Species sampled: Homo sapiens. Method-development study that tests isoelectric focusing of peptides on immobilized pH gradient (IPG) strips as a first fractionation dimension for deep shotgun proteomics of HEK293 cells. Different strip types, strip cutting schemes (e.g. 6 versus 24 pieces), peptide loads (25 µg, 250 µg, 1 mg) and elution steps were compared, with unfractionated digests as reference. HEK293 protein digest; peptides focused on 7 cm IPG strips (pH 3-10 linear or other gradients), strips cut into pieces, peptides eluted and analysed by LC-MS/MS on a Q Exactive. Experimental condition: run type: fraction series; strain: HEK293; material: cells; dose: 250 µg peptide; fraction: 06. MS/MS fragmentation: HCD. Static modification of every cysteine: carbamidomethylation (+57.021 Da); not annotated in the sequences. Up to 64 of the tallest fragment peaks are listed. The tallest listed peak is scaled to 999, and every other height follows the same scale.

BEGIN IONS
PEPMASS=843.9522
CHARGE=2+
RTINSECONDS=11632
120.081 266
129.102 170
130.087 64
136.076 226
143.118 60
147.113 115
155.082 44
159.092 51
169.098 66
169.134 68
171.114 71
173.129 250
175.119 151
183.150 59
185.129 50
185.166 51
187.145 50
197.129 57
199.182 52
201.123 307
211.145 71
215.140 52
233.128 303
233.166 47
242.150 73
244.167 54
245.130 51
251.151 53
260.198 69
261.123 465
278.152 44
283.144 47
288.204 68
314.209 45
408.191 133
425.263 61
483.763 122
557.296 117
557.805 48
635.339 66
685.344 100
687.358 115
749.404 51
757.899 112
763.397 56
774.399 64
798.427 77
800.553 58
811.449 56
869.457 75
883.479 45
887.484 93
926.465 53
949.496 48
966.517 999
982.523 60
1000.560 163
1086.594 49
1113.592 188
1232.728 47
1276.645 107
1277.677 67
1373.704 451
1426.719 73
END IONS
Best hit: SLLPYFPAIMEHLR (high, 99%)
Backbone bonds with an ion: 11 of 13
Species: Homo sapiens
Residues whose order the peaks leave open: S1-L2, M10-E11
Peak annotations: y(1) 175.119, y(2) 288.204, y(3) 425.263, y(5) 685.344, y(6) 798.427, y(7) 869.457, y(8) 966.517, y(8)++ 483.763, y(9) 1113.592, y(9)++ 557.296, y(10) 1276.645, y(11) 1373.704, y(11)++ 687.358, b(2) 201.123, b(3) 314.209, y(8)-NH3 949.496, a(2) 173.129, internal PA 169.098, internal LP-CO 183.150, internal AI 185.129, internal LP 211.145, internal PY-CO 233.128, internal FP 245.130, internal HL 251.151, internal PY 261.123, internal PYF 408.191, immonium F 120.081, immonium Y 136.076